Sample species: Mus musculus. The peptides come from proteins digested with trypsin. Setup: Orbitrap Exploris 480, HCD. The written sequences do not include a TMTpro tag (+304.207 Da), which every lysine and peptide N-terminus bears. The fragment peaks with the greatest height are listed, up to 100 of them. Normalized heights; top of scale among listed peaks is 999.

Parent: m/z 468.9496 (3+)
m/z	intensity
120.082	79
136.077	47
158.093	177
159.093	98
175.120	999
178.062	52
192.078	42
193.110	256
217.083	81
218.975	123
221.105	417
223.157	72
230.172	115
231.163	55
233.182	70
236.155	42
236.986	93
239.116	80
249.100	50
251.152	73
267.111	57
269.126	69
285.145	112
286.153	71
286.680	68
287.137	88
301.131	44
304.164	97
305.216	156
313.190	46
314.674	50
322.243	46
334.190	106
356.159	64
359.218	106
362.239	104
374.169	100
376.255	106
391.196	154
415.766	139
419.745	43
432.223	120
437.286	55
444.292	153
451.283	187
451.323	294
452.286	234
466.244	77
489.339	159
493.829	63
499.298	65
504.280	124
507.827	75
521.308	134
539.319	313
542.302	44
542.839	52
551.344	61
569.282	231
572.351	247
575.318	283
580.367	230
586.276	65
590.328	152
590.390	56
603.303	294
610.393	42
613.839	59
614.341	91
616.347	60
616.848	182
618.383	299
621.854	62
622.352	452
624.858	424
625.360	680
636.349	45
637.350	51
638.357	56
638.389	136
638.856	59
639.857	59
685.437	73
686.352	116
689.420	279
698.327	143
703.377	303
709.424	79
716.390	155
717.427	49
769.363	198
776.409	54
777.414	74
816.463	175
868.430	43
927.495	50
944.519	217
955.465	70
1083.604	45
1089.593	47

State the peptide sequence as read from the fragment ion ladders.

A neutral mass of 1403.827 Da follows from the precursor at m/z 468.9496 with charge 3+.

y ions read from the C-terminal end; the starting point is water plus a proton (19.018):
y1 175.120: +156.102 = R
y2 304.164: +129.044 = E
y3 391.196: +87.032 = S
y4 504.280: +113.084 = L/I
y5 575.318: +71.038 = A
y6 703.377: +128.059 = Q
y7 816.463: +113.086 = L/I
y8 944.519: +128.056 = Q
MH+ minus the last y ion: 460.32 = R with the terminal +304.21

RQLQAISER matches; calculated mass 1403.817 Da. Note that the steps do not separate L from I.

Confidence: very high
Marked peaks: 175.120 (y1 +R), 304.164 (y2 +E), 391.196 (y3 +S), 504.280 (y4 +I), 575.318 (y5 +A), 703.377 (y6 +Q), 816.463 (y7 +L), 944.519 (y8 +Q), 231.163 (b1++ +R), 415.766 (b4++ +QLQ), 451.283 (b5++ +A), 507.827 (b6++ +I), 551.344 (b7++ +S), 158.093 (y1-NH3), 286.153 (y2-H2O), 287.137 (y2-NH3), 374.169 (y3-NH3), 686.352 (y6-NH3), 927.495 (y8-NH3), 572.351 (b2-NH3), 286.680 (b2-NH3++), 685.437 (b3-NH3), 313.190 (int(LQA)), 305.216 (intact tag)
Likely interfering peptide: FSVAEHQER (3+, m/z 469.59): 432.223 (y3), 539.319 (b2), 569.282 (y4), 638.389 (b3), 698.327 (y5), 709.424 (b4), 769.363 (y6), 868.430 (y7), 955.465 (y8)